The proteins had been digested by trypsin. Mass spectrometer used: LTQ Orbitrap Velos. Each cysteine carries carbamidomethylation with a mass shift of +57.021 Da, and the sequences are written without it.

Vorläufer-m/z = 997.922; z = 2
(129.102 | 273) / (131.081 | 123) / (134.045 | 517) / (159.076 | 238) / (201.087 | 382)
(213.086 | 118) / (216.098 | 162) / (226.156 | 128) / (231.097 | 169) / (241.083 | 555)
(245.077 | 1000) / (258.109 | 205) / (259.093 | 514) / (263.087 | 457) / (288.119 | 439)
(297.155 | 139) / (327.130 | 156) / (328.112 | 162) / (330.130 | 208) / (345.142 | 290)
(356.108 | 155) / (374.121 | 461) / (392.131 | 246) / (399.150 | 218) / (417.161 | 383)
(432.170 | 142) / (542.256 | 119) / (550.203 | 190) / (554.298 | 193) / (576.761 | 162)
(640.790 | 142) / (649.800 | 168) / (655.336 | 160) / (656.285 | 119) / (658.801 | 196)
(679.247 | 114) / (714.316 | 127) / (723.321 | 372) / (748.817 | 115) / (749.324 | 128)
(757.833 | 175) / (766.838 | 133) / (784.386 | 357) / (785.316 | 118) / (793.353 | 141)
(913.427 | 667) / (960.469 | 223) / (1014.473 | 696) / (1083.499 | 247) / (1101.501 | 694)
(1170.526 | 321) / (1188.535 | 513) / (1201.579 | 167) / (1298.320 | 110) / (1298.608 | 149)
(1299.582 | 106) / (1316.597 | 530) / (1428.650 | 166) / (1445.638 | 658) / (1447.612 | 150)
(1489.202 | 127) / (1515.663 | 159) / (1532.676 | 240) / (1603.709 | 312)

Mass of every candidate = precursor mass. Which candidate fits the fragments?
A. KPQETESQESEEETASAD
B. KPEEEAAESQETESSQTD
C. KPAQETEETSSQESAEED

C
Number of matched b and y ions: 2 for A, 2 for B and 20 for C.

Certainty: 99%
Annotated peaks: 131.081 [internal-SA-CO], 134.045 [y1], 159.076 [internal-SA], 201.087 [internal-AE], 213.086 [internal-ET-H2O], 216.098 [internal-SQ], 226.156 [b2], 231.097 [internal-ET], 241.083 [internal-EE-H2O], 245.077 [y2-H2O], 258.109 [internal-QE], 259.093 [internal-EE], 263.087 [y2], 288.119 [internal-ESA], 297.155 [internal-PAQ], 327.130 [internal-SQE-H2O], 330.130 [internal-AEE], 345.142 [internal-SQE], 374.121 [y3-H2O], 392.131 [y3], 417.161 [internal-ESAE], 432.170 [internal-SSQE], 542.256 [b10-H2O^2], 550.203 [y5], 554.298 [b5], 649.800 [b12-H2O^2], 655.336 [b6], 656.285 [internal-PAQETE], 658.801 [b12^2], 679.247 [y6], 714.316 [b13-H2O^2], 723.321 [b13^2], 757.833 [b14-H2O^2], 766.838 [b14^2], 784.386 [b7], 793.353 [b15-H2O^2], 913.427 [b8], 1014.473 [b9], 1083.499 [b10-H2O], 1101.501 [b10], 1170.526 [b11-H2O], 1188.535 [b11], 1299.582 [b12-NH3], 1316.597 [b12], 1445.638 [b13], 1515.663 [b14-NH3], 1532.676 [b14], 1603.709 [b15]